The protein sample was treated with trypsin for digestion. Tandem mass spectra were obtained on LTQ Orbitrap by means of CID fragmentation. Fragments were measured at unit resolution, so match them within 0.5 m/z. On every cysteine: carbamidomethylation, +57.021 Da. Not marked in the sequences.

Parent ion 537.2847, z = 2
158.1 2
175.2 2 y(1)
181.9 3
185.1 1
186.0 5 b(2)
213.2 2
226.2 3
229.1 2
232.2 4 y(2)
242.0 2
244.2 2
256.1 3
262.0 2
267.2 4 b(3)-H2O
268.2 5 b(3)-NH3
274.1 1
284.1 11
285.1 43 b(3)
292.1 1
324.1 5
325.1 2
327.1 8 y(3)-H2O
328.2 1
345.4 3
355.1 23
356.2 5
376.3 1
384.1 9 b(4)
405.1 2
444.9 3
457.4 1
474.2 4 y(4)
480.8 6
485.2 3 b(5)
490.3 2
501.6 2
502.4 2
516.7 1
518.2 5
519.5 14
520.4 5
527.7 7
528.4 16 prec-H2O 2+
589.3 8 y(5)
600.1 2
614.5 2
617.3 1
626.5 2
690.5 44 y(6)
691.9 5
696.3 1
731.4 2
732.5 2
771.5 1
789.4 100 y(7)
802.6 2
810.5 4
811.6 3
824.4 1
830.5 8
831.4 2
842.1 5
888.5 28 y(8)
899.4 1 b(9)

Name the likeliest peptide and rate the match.
NAVVTDELGR (prob. 99%)

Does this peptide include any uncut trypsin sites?
No site was missed.